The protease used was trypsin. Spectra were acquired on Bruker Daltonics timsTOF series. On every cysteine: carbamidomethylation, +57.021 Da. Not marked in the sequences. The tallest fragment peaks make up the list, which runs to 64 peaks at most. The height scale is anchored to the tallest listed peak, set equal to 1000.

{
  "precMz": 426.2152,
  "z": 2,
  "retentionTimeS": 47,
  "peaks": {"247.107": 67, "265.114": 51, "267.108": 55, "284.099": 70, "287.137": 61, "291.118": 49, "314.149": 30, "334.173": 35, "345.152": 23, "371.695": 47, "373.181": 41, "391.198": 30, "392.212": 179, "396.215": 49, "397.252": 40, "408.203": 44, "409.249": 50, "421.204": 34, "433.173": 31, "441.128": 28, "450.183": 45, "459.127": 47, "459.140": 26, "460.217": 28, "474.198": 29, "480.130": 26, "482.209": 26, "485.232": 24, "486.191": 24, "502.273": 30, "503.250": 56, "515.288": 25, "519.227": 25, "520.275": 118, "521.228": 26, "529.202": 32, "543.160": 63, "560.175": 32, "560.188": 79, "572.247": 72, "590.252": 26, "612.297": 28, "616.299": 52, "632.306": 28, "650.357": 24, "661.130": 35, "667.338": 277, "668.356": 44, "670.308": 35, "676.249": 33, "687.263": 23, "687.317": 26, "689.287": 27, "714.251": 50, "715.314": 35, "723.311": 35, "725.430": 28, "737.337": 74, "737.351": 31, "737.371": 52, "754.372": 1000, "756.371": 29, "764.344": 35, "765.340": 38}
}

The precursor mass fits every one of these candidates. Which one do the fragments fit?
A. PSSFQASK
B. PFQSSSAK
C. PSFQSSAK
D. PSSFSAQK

Answer: C, PSFQSSAK.

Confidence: 95%
Fragment annotation:
m/z 314.149: b3-H2O
m/z 334.173: y6 2+
m/z 392.212: y4
m/z 460.217: b4
m/z 503.250: y5-NH3
m/z 520.275: y5
m/z 667.338: y6
m/z 737.351: y7-NH3
m/z 754.372: y7